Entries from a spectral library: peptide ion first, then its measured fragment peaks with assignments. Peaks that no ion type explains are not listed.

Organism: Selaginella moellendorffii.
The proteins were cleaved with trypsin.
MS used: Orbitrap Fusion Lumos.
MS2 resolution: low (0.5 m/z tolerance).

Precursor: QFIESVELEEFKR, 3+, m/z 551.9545
460.36 , 9 (y11^3+)
475.73 , 6 (y7^2+)
525.58 , 9 (y8^2+)
546.12 , 100 (precursor-18^3+)
569.11 , 34 (y9^2+)
579.41 , 4 (y4)
633.67 , 51 (y10^2+)
690.23 , 29 (y11^2+ or y5-18)
708.50 , 5 (y5)
Probability: 99%

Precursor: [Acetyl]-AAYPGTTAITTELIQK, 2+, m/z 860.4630
630.69 , 7 (y5)
678.07 , 15 (y13-18^2+)
687.15 , 100 (y13^2+)
731.67 , 12 (y6)
757.56 , 8 (b8-18)
768.76 , 13 (y14^2+)
804.24 , 14 (y15^2+)
832.77 , 14 (y7)
833.78 , 7 (y7 iso1)
945.79 , 15 (y8)
989.79 , 6 (b10)
1016.92 , 9 (y9)
1072.78 , 6 (b11-18)
1333.08 , 6 (b13)
1373.08 , 35 (y13)
1374.20 , 15 (y13 iso1)
1445.98 , 9 (b14)
Probability: 99%